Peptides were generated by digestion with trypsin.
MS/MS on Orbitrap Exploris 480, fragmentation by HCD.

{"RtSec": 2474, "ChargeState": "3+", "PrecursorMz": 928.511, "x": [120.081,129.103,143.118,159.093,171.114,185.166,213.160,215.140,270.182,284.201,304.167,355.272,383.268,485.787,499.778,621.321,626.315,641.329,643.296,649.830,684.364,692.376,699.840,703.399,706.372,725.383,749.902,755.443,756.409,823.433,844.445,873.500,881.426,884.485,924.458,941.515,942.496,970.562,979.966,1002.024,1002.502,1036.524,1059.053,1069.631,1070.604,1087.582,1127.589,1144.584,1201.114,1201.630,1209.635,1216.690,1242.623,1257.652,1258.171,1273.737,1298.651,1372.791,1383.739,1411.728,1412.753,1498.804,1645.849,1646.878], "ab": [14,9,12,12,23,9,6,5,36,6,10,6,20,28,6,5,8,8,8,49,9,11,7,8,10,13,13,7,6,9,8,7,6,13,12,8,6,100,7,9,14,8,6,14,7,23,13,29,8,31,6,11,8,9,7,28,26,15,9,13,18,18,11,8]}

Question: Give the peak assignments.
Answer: {"970.562": "y9", "649.830": "b12 2+", "1273.737": "y12", "485.787": "y9 2+", "1298.651": "b12", "1372.791": "y13", "1069.631": "y10", "120.081": "imm F", "1127.589": "b10", "1411.728": "b13", "884.485": "b8", "159.093": "imm W", "1216.690": "y11", "706.372": "b13 2+", "304.167": "internal VGF", "129.103": "y1-H2O", "1383.739": "a13", "185.166": "internal IV-CO", "941.515": "b9", "703.399": "y6", "626.315": "internal PAVTEQ", "755.443": "b7", "873.500": "y8", "213.160": "internal IV", "215.140": "b2", "621.321": "b11 2+"}

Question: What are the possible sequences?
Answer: LTIDRGVEGWNGIVGFVPAVTEQVVK
Reliability: 99%
Close rivals: n/a
Further peaks fit a co-eluting peptide: VAVLIDGLEDIFPDAKTDVAQQNALK, 3+, precursor 928.50. Ions: b2 171.114, b3 270.182, b4 383.268, y10 1087.582, y15 1645.849